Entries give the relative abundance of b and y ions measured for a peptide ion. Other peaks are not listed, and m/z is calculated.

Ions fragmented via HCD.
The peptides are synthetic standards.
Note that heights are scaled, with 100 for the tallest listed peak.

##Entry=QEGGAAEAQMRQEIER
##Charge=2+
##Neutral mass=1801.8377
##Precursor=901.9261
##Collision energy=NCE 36
# Mass | I (%) | Annotation
175.12 | 100 | y1
258.11 | 7 | b2
304.16 | 9 | y2
417.25 | 31 | y3
546.29 | 6 | y4
580.80 | 49 | y9^2
645.32 | 6 | y10^2
674.35 | 23 | y5
773.38 | 65 | y14^2

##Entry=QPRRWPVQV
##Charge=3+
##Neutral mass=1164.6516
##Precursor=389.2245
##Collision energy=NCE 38
# Mass | I (%) | Annotation
118.09 | 100 | y1
246.14 | 5 | y2
269.66 | 64 | b4^2
362.70 | 19 | b5^2
382.22 | 13 | b3
411.23 | 44 | b6^2
460.76 | 56 | b7^2
524.79 | 4 | b8^2
538.32 | 23 | b4
821.45 | 17 | b6

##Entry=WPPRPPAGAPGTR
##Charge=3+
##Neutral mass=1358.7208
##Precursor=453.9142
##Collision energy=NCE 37
# Mass | I (%) | Annotation
175.12 | 28 | y1
215.62 | 10 | y4^2
333.19 | 6 | y3
363.70 | 5 | y8^2
412.22 | 29 | y9^2
430.23 | 22 | b8^2
430.24 | 22 | y4
490.28 | 9 | y10^2
538.80 | 100 | y11^2
558.30 | 9 | y6
587.33 | 100 | y12^2
629.34 | 5 | y7
726.39 | 12 | y8
802.44 | 4 | b7
823.44 | 78 | y9

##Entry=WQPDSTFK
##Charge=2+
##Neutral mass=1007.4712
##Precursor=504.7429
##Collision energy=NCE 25
# Mass | I (%) | Annotation
147.11 | 1 | y1
294.18 | 1 | y2
315.15 | 26 | b2
347.67 | 2 | y6^2
395.23 | 1 | y3
482.26 | 5 | y4
597.29 | 1 | y5
694.34 | 100 | y6
822.40 | 3 | y7

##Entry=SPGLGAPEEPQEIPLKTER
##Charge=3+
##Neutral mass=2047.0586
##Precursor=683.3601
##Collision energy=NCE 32
# Mass | I (%) | Annotation
175.12 | 6 | y1
185.09 | 11 | b2
242.11 | 34 | b3
304.16 | 1 | y2
372.22 | 18 | y6^2
405.21 | 7 | y3
412.22 | 4 | b5
428.77 | 6 | y7^2
483.26 | 16 | b6
533.30 | 8 | y4
557.32 | 1 | y9^2
605.84 | 37 | y10^2
646.39 | 6 | y5
670.36 | 7 | y11^2
709.35 | 3 | b8
734.89 | 2 | y12^2
743.44 | 100 | y6
783.41 | 57 | y13^2
818.93 | 9 | y14^2
838.39 | 21 | b9
847.44 | 17 | y15^2
856.53 | 17 | y7
903.98 | 2 | y16^2
932.49 | 7 | y17^2
985.57 | 13 | y8
1063.51 | 2 | b11
1113.63 | 6 | y9
1192.55 | 7 | b12
1210.68 | 40 | y10
1468.76 | 2 | y12
1565.82 | 3 | y13

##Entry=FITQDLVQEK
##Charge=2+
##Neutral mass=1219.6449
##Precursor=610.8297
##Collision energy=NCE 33
# Mass | I (%) | Annotation
147.11 | 9 | y1
261.16 | 32 | b2
276.16 | 11 | y2
362.21 | 6 | b3
404.21 | 27 | y3
430.23 | 5 | y7^2
480.75 | 4 | y8^2
490.27 | 1 | b4
503.28 | 23 | y4
605.29 | 2 | b5
616.37 | 19 | y5
718.38 | 1 | b6
731.39 | 40 | y6
859.45 | 15 | y7
960.50 | 100 | y8
1073.58 | 4 | y9
1074.55 | 2 | b9

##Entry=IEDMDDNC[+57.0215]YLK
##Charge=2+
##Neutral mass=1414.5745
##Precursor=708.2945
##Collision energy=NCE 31
# Mass | I (%) | Annotation
147.11 | 13 | y1
243.13 | 50 | b2
358.16 | 40 | b3
423.26 | 12 | y3
583.29 | 12 | y4
697.33 | 16 | y5
812.36 | 23 | y6
927.39 | 42 | y7
1058.43 | 28 | y8
1173.46 | 100 | y9
1302.50 | 36 | y10

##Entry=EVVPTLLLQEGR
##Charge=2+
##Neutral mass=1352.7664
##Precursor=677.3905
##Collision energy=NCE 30
# Mass | I (%) | Annotation
175.12 | 3 | y1
229.12 | 47 | b2
232.14 | 4 | y2
328.19 | 5 | b3
358.21 | 1 | y6^2
361.18 | 1 | y3
489.24 | 8 | y4
513.80 | 56 | y9^2
563.33 | 8 | y10^2
602.33 | 18 | y5
715.41 | 23 | y6
828.49 | 17 | y7
929.54 | 13 | y8
1026.59 | 100 | y9
1125.66 | 7 | y10

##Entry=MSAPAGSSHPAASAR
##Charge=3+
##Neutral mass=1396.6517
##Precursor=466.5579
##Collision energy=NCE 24
# Mass | I (%) | Annotation
175.12 | 1 | y1
219.08 | 10 | b2
286.66 | 6 | y6^2
290.12 | 5 | b3
404.23 | 1 | y4
470.73 | 12 | y10^2
475.26 | 1 | y5
506.25 | 14 | y11^2
554.78 | 100 | y12^2
572.32 | 13 | y6
590.30 | 31 | y13^2
633.81 | 24 | y14^2
709.37 | 2 | y7
796.41 | 2 | y8
940.46 | 3 | y10
1011.50 | 2 | y11

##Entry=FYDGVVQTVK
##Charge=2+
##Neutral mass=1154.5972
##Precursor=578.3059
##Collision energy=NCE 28
# Mass | I (%) | Annotation
147.11 | 3 | y1
246.18 | 2 | y2
311.14 | 19 | b2
347.23 | 6 | y3
426.17 | 9 | b3
475.29 | 6 | y4
483.19 | 2 | b4
504.77 | 2 | y9^2
574.36 | 19 | y5
582.26 | 2 | b5
673.42 | 6 | y6
730.45 | 27 | y7
845.47 | 100 | y8
1008.54 | 18 | y9

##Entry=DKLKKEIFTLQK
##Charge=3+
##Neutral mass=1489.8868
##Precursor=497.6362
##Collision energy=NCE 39
# Mass | I (%) | Annotation
147.11 | 99 | y1
243.16 | 3 | b4^2
244.13 | 59 | b2
275.17 | 69 | y2
307.21 | 7 | b5^2
318.69 | 3 | y5^2
357.21 | 47 | b3
371.73 | 18 | b6^2
388.26 | 60 | y3
428.27 | 14 | b7^2
485.31 | 14 | b4
489.30 | 100 | y4
501.80 | 6 | b8^2
503.80 | 13 | y8^2
552.33 | 20 | b9^2
567.85 | 18 | y9^2
608.87 | 6 | b10^2
613.40 | 13 | b5
624.39 | 12 | y10^2
636.37 | 96 | y5
688.44 | 4 | y11^2
742.45 | 20 | b6
749.46 | 27 | y6
855.53 | 14 | b7
878.50 | 25 | y7
1002.60 | 6 | b8
1006.59 | 22 | y8
1103.65 | 7 | b9